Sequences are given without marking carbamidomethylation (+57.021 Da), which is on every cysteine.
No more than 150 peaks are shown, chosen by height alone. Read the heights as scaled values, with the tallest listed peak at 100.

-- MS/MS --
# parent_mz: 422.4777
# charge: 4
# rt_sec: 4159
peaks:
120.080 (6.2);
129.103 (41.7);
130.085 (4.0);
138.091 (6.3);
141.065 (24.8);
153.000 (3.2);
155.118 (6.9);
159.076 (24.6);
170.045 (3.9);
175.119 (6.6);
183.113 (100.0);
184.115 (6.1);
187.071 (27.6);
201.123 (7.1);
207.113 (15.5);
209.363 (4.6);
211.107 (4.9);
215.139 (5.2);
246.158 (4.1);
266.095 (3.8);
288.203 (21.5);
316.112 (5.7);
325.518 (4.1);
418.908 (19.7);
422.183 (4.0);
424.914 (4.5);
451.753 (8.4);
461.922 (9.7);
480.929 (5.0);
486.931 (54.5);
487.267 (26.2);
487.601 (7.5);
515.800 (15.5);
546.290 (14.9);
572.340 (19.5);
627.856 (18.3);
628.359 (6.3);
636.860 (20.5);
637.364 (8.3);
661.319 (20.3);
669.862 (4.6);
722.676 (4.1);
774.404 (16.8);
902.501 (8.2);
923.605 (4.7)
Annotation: y(1)+ +R (175.119), y(2)+ +L (288.203), y(4)+ +EE (546.290), y(5)+ +D (661.319), y(6)+ +L (774.404), y(7)+ +K (902.501), y(7)++ (451.753), y(8)++ +K (515.800), y(9)++ +I (572.340), y(10)++ +E (636.860), y(10)+++ (424.914), y(12)+++ +GE (486.931), y(10)-H2O++ (627.856), b(2)-H2O+ (211.107), a(2)+ (201.123), internal GE-CO (159.076), internal GE (187.071), internal GEE (316.112), y(12)+++ iso1 (487.267), y(12)+++ iso2 (487.601), y(10)-H2O++ iso1 (628.359), y(10)++ iso1 (637.364)
Top hit: EVGEEIKKLDEELR
Probability: 99%
Calculated mass: 1685.8836 Da | Mass error: -1.1 ppm | Intensity explained: 54% | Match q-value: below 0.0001 | From protein: Serine--tRNA ligase (serS, P37464) | Neutral mass: 1685.882 Da | Stretches of unproven order: E1-V2, G3-E4

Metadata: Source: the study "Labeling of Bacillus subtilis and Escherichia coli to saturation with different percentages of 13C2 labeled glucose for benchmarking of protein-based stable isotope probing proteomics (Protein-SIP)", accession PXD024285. The study's record names Escherichia coli and Bacillus subtilis subsp. subtilis 6051-HGW. Recorded for this sample: strain: ATCC 6051; material: cells; medium: Bacillus minimal medium with glucose; treatment: glucose-2-13C labeling; dose: 0% 13C2 glucose (natural abundance). Proteins were proteolysed with trypsin. The fragmentation method was HCD, and the measurements were made on Q Exactive Plus.